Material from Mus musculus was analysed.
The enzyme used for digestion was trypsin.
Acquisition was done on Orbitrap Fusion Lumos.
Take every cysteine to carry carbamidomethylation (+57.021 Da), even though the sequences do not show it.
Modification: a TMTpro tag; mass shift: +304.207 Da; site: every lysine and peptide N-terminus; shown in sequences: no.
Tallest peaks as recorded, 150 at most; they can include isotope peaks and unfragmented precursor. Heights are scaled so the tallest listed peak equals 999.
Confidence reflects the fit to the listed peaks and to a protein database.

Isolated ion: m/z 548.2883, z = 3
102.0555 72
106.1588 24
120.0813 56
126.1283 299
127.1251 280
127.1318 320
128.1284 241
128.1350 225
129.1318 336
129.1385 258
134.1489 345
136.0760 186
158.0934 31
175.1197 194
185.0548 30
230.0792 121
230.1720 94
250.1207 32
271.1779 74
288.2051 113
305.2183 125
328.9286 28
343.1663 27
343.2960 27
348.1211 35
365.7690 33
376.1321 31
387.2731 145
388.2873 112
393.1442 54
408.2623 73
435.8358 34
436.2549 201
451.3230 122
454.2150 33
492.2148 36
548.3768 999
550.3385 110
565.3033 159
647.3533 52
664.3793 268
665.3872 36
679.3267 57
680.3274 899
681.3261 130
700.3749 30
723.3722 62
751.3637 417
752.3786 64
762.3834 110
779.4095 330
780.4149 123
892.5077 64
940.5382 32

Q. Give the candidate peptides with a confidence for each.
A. MEDALDNYVIR (near certain)

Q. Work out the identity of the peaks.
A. 175.1197: y1 +R, 288.2051: y2 +I, 387.2731: y3 +V, 550.3385: y4 +Y, 664.3793: y5 +N, 779.4095: y6 +D, 436.2549: b1 +M, 565.3033: b2 +E, 680.3274: b3 +D, 751.3637: b4 +A, 158.0934: y1-NH3, 271.1779: y2-NH3, 647.3533: y5-NH3, 762.3834: y6-NH3, 408.2623: a1, 723.3722: a4, 230.0792: internal DN, 393.1442: internal DNY, 492.2148: internal DNYV, 102.0555: imm(E), 136.0760: imm(Y), 305.2183: whole tag, 126.1283: reporter, 127.1251: reporter, 127.1318: reporter, 128.1284: reporter, 128.1350: reporter, 129.1318: reporter, 129.1385: reporter, 134.1489: reporter, 665.3872: y5 M+1, 681.3261: b3 M+1, 780.4149: y6 M+1

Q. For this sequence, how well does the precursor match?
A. The deviation from the calculated m/z of 548.2858 is +4.5 ppm.

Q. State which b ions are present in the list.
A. b1, b2, b3 and b4.

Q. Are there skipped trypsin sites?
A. No.